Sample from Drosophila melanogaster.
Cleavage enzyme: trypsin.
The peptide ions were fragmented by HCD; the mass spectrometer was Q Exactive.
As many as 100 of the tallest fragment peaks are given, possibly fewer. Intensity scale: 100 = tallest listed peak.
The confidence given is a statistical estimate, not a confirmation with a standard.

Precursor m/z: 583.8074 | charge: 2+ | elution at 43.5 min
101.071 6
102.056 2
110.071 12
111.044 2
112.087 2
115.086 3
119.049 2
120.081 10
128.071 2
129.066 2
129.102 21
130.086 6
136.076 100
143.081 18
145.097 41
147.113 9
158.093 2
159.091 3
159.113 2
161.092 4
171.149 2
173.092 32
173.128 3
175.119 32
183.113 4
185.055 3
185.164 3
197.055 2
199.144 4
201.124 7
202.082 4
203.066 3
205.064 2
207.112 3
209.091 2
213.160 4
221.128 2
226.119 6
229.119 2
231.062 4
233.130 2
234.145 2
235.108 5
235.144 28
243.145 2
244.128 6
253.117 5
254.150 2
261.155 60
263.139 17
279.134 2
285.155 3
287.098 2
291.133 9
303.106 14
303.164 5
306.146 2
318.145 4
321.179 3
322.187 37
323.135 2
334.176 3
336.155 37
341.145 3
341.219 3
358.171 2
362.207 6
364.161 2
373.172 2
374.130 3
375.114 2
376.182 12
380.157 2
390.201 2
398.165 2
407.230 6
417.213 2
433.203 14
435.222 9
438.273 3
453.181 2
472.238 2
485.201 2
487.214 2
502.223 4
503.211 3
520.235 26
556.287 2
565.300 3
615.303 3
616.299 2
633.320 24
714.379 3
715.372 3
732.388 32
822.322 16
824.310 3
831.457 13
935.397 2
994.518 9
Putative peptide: TAYVVLSGN(+0.98)NK, 0.99
Mods: deamidation on N9
Matched intensity: 68%
Bond coverage: 9 of 10
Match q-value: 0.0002
Neutral mass: 1165.600 Da
Order not fixed by the main ion series: T1-A2
Annotation:
129.102  y1-H2O+
130.086  y1-NH3+
136.076  imm Y
145.097  a2+
147.113  y1+
171.149  internal-VV-CO
173.092  b2+
173.128  internal-LS-CO
183.113  internal-LS-H2O
185.164  internal-VL-CO
199.144  internal-VV
201.124  internal-LS
207.112  internal-AY-CO
213.160  internal-VL
235.108  internal-AY
235.144  internal-YV-CO
243.145  y2-H2O+
244.128  y2-NH3+
261.155  y2+
263.139  internal-YV
287.098  internal-GN(+0.98)N
318.145  b3-H2O+
334.176  internal-AYV
336.155  b3+
358.171  y3-H2O+
362.207  internal-YVV
373.172  internal-LSGN(+0.98)
374.130  internal-SGN(+0.98)N
376.182  y3+
407.230  y8-H2O++
417.213  b4-H2O+
433.203  y4+
435.222  b4+
502.223  y5-H2O+
503.211  y5-NH3+
520.235  y5+
615.303  y6-H2O+
616.299  y6-NH3+
633.320  y6+
714.379  y7-H2O+
732.388  y7+
831.457  y8+
994.518  y9+